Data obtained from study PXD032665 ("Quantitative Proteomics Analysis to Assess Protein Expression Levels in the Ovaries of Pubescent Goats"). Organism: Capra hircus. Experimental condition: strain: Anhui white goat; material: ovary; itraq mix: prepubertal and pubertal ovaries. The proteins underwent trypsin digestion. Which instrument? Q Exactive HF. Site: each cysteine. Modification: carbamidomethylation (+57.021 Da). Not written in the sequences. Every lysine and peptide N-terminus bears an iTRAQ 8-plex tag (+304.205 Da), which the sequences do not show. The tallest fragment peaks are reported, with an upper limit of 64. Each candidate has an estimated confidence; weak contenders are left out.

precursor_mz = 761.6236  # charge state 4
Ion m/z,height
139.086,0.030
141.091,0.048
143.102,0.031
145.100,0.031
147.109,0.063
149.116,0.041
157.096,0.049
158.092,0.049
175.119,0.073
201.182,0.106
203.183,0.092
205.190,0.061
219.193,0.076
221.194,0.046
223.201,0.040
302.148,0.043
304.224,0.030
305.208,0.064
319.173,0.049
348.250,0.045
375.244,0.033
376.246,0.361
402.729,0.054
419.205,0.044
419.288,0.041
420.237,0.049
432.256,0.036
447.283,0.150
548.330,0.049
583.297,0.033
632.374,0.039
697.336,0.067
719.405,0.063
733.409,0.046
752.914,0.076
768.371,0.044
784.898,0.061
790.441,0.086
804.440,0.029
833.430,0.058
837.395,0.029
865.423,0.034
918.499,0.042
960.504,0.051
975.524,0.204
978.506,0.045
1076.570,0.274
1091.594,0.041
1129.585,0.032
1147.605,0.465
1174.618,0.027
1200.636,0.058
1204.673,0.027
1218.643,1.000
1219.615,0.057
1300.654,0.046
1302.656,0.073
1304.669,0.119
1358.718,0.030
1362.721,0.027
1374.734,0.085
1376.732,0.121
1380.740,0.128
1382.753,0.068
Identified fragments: {"158.092": "y1-17", "175.119": "y1", "305.208": "cleaved tag", "420.237": "b1", "583.297": "b2", "697.336": "b3", "768.371": "b4", "837.395": "b5-18", "865.423": "y12^2+"}
Match: DYNASASTISPPSSM[Oxidation]EEDKFSR
Assignment confidence: fairly high
Monoisotopic mass: 3042.4702 Da | Bond coverage: 6 of 21 | Protein: Microtubule associated protein 1B (MAP1B, A0A452EI94)